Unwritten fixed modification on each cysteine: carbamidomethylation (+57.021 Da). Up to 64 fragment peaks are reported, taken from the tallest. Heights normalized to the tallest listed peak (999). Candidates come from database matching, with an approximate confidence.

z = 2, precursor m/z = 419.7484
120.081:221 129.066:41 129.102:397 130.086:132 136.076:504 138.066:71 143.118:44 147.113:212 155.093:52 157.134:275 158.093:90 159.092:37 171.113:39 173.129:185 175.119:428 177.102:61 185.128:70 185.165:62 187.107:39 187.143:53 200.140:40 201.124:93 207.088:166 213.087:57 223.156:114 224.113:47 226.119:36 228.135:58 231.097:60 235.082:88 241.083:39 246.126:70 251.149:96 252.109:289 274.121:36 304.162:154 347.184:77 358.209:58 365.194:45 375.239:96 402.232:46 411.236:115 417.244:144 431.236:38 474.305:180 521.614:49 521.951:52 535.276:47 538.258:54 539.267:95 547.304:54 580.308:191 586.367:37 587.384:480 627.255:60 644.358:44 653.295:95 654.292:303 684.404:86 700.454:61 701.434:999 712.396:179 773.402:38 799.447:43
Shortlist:
#1 HNIVISR, 0.75
#2 HNLVSLR, 0.05
The fragments do not clearly separate these candidates.
Ion assignments (top candidate):
158.093: y1-NH3
175.119: y1
224.113: a2
235.082: b2-NH3
252.109: b2
347.184: b3-H2O
358.209: y3-NH3
365.194: b3
375.239: y3
411.236: precursor-NH3^2
474.305: y4
587.384: y5
684.404: y6-NH3
701.434: y6

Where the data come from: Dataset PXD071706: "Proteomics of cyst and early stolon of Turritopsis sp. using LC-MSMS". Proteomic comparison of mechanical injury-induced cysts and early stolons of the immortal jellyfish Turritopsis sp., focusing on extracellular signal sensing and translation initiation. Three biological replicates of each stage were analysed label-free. Sample details: organism: Turritopsis sp; material: cyst; treatment: mechanical injury. Proteins were subjected to digestion with trypsin. The peptide ions were fragmented by HCD; the mass spectrometer was LTQ Orbitrap.